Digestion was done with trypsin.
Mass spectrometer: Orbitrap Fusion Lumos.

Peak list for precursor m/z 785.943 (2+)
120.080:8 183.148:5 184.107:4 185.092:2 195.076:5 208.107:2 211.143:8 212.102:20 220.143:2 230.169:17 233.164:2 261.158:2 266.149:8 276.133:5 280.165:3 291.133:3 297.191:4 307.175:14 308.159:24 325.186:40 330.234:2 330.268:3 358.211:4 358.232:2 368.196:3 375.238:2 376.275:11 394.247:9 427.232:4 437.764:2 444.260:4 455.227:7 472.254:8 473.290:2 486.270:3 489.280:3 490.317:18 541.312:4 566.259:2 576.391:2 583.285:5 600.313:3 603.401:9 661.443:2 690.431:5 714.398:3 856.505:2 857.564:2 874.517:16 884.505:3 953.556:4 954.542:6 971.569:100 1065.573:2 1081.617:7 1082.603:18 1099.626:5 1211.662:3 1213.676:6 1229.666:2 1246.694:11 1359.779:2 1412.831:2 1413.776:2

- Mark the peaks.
  y1+ +K(tmt) = 376.275 | y2+ +N = 490.317 | y3+ +L = 603.401 | y4+ +S = 690.431 | y6+ +SP = 874.517 | y6++ = 437.764 | y7+ +P = 971.569 | y8+ +Q = 1099.626 | y9+ +F = 1246.694 | y10+ +L = 1359.779 | b2+ +NP = 212.102 | b3+ +L = 325.186 | b4+ +F = 472.254 | b5+ +Q = 600.313 | y2-NH3+ = 473.290 | y6-H2O+ = 856.505 | y7-H2O+ = 953.556 | y7-NH3+ = 954.542 | y8-H2O+ = 1081.617 | y8-NH3+ = 1082.603 | y8-H2O++ = 541.312 | y9-NH3+ = 1229.666 | b2-NH3+ = 195.076 | b3-H2O+ = 307.175 | b3-NH3+ = 308.159 | b4-NH3+ = 455.227 | b5-NH3+ = 583.285 | a2+ = 184.107 | a3+ = 297.191 | a4+ = 444.260 | int PL-CO = 183.148 | int PS = 185.092 | int PL = 211.143 | int LF-CO = 233.164 | int LF = 261.158 | int FQ = 276.133 | int PLF = 358.211 | int PLFQ = 486.270 | immonium F = 120.080 | cleaved tag = 230.169

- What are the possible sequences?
  NPLFQPSPSLNK(tmt) (prob. 99%)

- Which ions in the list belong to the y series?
  y1, y2, y3, y4, y6, y7, y8, y9 and y10.

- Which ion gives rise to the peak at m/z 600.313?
  The signal at m/z 600.313 corresponds to b5+, namely the first 5 residues (NPLFQ), charge 1+.